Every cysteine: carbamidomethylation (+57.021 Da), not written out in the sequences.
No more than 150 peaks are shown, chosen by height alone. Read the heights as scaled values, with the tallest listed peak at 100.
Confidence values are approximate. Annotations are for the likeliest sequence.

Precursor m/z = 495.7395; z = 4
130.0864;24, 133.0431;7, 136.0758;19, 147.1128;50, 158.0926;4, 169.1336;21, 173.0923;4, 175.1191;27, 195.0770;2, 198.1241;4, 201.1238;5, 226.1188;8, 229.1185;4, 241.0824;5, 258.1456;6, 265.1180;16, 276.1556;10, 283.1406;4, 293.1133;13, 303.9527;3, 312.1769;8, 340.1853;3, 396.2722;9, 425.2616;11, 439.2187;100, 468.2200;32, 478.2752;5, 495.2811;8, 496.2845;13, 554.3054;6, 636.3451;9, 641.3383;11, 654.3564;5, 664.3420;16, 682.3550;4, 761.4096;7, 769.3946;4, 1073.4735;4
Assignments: y1 +R (175.12) | y2 +H (312.18) | y3 +L (425.26) | y4 +E (554.31) | y5 +S (641.34) | y6 +Q (769.39) | y9 +GSC (1073.47) | b6 (682.36) | y1-NH3 (158.09) | b2-H2O (241.08) | b4-H2O (468.22) | b5-H2O²⁺ (283.14) | b6-H2O (664.34) | a6 (654.36) | immonium C(cam) (133.04)
Candidates, best first:
* EEARPVPQGSCQSELHR, very strong, 99%
Modifications: only the fixed ones
Elemental formula: C80H130N28O29S
Precursor error: +0.5 ppm
Backbone bonds with an ion: 8 of 16
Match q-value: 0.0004
Precursor neutral mass: 1978.929 Da
Stretches of unproven order: E1-V6, P7-Q8, G9-C11

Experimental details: The sample was prepared from Equus caballus. The sample: material: synovial fluid; health: osteochondrosis; extract: ProteoMiner low-abundance protein enrichment, on-bead tryptic digest. Peptides were produced with trypsin as the protease. The instrument was Q Exactive.